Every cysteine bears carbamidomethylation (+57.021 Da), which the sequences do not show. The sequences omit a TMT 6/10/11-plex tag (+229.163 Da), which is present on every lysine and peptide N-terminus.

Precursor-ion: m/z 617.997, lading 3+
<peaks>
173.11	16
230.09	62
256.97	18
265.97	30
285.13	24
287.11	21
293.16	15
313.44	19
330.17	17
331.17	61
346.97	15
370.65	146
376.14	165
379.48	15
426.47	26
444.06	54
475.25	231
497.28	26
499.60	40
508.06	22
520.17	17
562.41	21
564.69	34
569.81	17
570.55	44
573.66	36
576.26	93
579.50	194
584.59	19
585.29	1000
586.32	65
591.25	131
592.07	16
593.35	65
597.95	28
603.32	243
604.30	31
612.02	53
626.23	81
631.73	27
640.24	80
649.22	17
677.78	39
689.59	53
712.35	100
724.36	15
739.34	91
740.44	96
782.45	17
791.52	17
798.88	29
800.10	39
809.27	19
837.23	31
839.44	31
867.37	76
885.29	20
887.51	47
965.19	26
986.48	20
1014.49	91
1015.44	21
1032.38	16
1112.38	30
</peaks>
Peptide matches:
1) TPS[+79.9663]EIQFHQVK (good, 95%)
PTMs: phosphorylation on S3
Elemental formula: C75[13C]8H133N18[15N]2O25P
Calculated monoisotopic mass: 1850.9697 Da
Intensity explained: 65%
Protein: Mitogen-activated protein kinase kinase kinase kinase 2 (MAP4K2, Q12851)
Residues: 326-336
Taxon: Homo sapiens
Precursor neutral mass: 1850.969 Da
Residues whose order the peaks leave open: P2-E4
Peak labels:
<peaks>
173.11	16 (?)
230.09	62 (?)
256.97	18 (?)
265.97	30 (?)
285.13	24 (?)
287.11	21 (?)
293.16	15 (?)
313.44	19 (?)
330.17	17 (?)
331.17	61 (b1)
346.97	15 (?)
370.65	146 (y4^2+ or b5-H3PO4^2+)
376.14	165 (y1)
379.48	15 (?)
426.47	26 (?)
444.06	54 (?)
475.25	231 (y2)
497.28	26 (b3-H3PO4)
499.60	40 (?)
508.06	22 (?)
520.17	17 (?)
562.41	21 (?)
564.69	34 (y7^2+)
569.81	17 (?)
570.55	44 (?)
573.66	36 (?)
576.26	93 (b8-H3PO4^2+)
579.50	194 (?)
584.59	19 (?)
585.29	1000 (precursor-H3PO4^3+)
586.32	65 (?)
591.25	131 (?)
592.07	16 (?)
593.35	65 (?)
597.95	28 (?)
603.32	243 (y3)
604.30	31 (y3 isotope)
612.02	53 (?)
626.23	81 (b4-H3PO4)
631.73	27 (?)
640.24	80 (b9-H3PO4^2+)
649.22	17 (?)
677.78	39 (?)
689.59	53 (?)
712.35	100 (y10-H3PO4^2+)
724.36	15 (?)
739.34	91 (b5-H3PO4 or b10^2+)
740.44	96 (y4)
782.45	17 (?)
791.52	17 (?)
798.88	29 (?)
800.10	39 (?)
809.27	19 (?)
837.23	31 (b5)
839.44	31 (?)
867.37	76 (b6-H3PO4)
885.29	20 (?)
887.51	47 (y5)
965.19	26 (?)
986.48	20 (?)
1014.49	91 (b7-H3PO4)
1015.44	21 (?)
1032.38	16 (?)
1112.38	30 (b7)
</peaks>

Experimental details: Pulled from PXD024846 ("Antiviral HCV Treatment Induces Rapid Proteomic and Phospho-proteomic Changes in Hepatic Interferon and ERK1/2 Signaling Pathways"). Sampled organism(s): Homo sapiens. Sample details: material: liver biopsy; clinical group: chronic hepatitis C virus infection; treatment: before and after direct-acting antiviral therapy mixed in TMT plex. The measurements were made on Orbitrap Fusion. MS2 resolution: low (0.5 m/z tolerance).